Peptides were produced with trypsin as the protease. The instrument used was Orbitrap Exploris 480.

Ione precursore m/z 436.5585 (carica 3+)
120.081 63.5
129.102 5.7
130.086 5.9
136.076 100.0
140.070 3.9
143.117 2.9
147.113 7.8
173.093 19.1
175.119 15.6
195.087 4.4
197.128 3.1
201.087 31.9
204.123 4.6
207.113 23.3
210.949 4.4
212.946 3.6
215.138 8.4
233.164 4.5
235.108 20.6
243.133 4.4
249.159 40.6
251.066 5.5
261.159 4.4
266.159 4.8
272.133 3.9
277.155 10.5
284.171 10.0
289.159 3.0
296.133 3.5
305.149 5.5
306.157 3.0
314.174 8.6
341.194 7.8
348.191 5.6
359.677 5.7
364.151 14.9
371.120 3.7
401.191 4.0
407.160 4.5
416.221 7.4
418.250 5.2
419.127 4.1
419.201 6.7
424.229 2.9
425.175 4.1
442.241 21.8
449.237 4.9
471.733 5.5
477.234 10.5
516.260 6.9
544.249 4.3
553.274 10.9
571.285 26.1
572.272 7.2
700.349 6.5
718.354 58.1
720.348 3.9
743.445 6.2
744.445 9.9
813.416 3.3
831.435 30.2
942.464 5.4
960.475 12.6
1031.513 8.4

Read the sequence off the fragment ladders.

The neutral mass is 1306.654 Da for the 3+ precursor at m/z 436.5585.

From a start of water plus a proton (19.018), the y ions read from the C-terminal end:
y1 147.113: +128.095 = K
y2 284.171: +137.058 = H
y3 341.194: +57.023 = G
y4 442.241: +101.047 = T
y5 571.285: +129.044 = E
y6 718.354: +147.069 = F
y7 831.435: +113.081 = L/I
y8 960.475: +129.040 = E
y9 1031.513: +71.038 = A
What remains between the final y ion and the whole peptide (MH+)? 276.15 = tentatively L/I + Y, order unknown

From a start of one proton (1.007), the b ions read from the N-terminal end:
b2 277.155: +276.148 = tentatively L/I + Y, order unknown
b3 348.191: +71.036 = A
b4 477.234: +129.043 = E

So far the sequence reads [276.148]AELFETGHK, with masses in place of the unread parts. L = Leu or Ile.

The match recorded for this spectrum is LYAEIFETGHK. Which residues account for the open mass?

LY weighs 276.147, for the gap of 276.148.
Calculated mass 1306.656 Da; observed 1306.654 Da.

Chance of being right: 99%
Assigned peaks: 120.081: imm(F); 129.102: y1-H2O; 130.086: y1-NH3; 136.076: imm(Y); 147.113: y1; 173.093: int AE-CO; 195.087: int GH; 201.087: int AE; 207.113: int YA-CO; 215.138: int EI-CO; 233.164: int IF-CO; 235.108: int YA; 243.133: int EI; 249.159: a2; 261.159: int IF; 266.159: y2-H2O; 277.155: b2; 284.171: y2; 296.133: int TGH; 341.194: y3; 348.191: b3; 359.677: y6^2; 364.151: int YAE; 416.221: y7^2; 424.229: y4-H2O; 425.175: int ETGH; 442.241: y4; 449.237: a4; 471.733: y8-H2O^2; 477.234: b4; 516.260: y9^2; 553.274: y5-H2O; 571.285: y5; 572.272: b10-H2O^2; 700.349: y6-H2O; 718.354: y6; 813.416: y7-H2O; 831.435: y7; 942.464: y8-H2O; 960.475: y8; 1031.513: y9